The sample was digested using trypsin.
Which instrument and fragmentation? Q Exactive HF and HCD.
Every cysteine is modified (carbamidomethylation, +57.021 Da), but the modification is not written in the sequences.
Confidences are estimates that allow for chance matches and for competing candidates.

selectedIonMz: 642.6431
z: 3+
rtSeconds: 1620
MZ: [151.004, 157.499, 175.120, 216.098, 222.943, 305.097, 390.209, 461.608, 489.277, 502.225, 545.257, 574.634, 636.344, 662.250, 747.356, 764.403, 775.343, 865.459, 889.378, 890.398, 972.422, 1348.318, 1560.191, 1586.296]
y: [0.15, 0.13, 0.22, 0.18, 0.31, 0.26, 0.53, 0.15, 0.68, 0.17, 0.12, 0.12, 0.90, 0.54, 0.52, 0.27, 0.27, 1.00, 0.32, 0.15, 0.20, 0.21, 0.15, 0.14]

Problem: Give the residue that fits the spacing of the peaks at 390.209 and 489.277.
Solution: A gap of 99.068 fits valine (V), residue mass 99.068.

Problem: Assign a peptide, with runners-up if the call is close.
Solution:
* SREECINTATQFVSQR (confidence 0.99)

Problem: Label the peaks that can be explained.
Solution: {"y1": 175.120, "int. NT": 216.098, "y3": 390.209, "y4": 489.277, "b4": 502.225, "y5": 636.344, "b5": 662.250, "y6": 764.403, "b6": 775.343, "y7": 865.459, "b7": 889.378, "b8-H2O": 972.422}

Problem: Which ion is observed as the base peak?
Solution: m/z 865.459 is identified as y7, representing the last 7 residues (TQFVSQR), charge 1+.